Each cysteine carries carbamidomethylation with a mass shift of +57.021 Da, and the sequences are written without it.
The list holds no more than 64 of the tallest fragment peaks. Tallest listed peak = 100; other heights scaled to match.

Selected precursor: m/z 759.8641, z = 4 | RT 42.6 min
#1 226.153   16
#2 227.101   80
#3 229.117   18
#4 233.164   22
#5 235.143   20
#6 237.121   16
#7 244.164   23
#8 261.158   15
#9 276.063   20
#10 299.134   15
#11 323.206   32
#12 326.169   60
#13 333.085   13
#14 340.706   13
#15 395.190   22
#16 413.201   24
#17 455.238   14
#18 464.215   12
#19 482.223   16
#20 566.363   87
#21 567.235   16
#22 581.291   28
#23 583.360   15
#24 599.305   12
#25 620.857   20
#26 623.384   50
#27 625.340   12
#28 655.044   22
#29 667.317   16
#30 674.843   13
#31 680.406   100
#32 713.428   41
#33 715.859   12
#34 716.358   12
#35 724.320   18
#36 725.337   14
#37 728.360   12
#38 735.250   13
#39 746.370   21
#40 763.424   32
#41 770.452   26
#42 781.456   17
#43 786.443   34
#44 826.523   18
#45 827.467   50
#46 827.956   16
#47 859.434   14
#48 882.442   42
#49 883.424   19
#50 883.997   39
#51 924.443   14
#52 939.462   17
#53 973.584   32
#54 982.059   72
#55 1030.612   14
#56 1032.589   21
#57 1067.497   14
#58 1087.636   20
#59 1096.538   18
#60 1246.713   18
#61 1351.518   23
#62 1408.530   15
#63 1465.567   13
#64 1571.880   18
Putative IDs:
1. DCGCK[Glutaryl]PCICTVPEVSSVFIFPPKPK (prob. 40%)
Neutral mass: 3035.427 Da
Peak assignments:
#1 226.153   16 <y2-H2O>
#2 227.101   80 <n/a>
#3 229.117   18 <n/a>
#4 233.164   22 <n/a>
#5 235.143   20 <n/a>
#6 237.121   16 <n/a>
#7 244.164   23 <y2>
#8 261.158   15 <n/a>
#9 276.063   20 <b2>
#10 299.134   15 <n/a>
#11 323.206   32 <int. PPK>
#12 326.169   60 <int. VPE>
#13 333.085   13 <b3>
#14 340.706   13 <n/a>
#15 395.190   22 <n/a>
#16 413.201   24 <int. PEVS>
#17 455.238   14 <n/a>
#18 464.215   12 <n/a>
#19 482.223   16 <n/a>
#20 566.363   87 <y5>
#21 567.235   16 <n/a>
#22 581.291   28 <n/a>
#23 583.360   15 <n/a>
#24 599.305   12 <int. PEVSSV>
#25 620.857   20 <n/a>
#26 623.384   50 <n/a>
#27 625.340   12 <n/a>
#28 655.044   22 <n/a>
#29 667.317   16 <n/a>
#30 674.843   13 <n/a>
#31 680.406   100 <n/a>
#32 713.428   41 <y6>
#33 715.859   12 <n/a>
#34 716.358   12 <n/a>
#35 724.320   18 <n/a>
#36 725.337   14 <n/a>
#37 728.360   12 <n/a>
#38 735.250   13 <b5>
#39 746.370   21 <n/a>
#40 763.424   32 <n/a>
#41 770.452   26 <n/a>
#42 781.456   17 <n/a>
#43 786.443   34 <y14^2+>
#44 826.523   18 <y7>
#45 827.467   50 <y15-NH3^2+>
#46 827.956   16 <n/a>
#47 859.434   14 <n/a>
#48 882.442   42 <n/a>
#49 883.424   19 <n/a>
#50 883.997   39 <n/a>
#51 924.443   14 <n/a>
#52 939.462   17 <n/a>
#53 973.584   32 <y8>
#54 982.059   72 <n/a>
#55 1030.612   14 <n/a>
#56 1032.589   21 <n/a>
#57 1067.497   14 <n/a>
#58 1087.636   20 <n/a>
#59 1096.538   18 <n/a>
#60 1246.713   18 <y11>
#61 1351.518   23 <n/a>
#62 1408.530   15 <n/a>
#63 1465.567   13 <b11>
#64 1571.880   18 <y14>

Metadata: For digestion, trypsin was used. The instrument was Q Exactive, and the fragmentation method was HCD.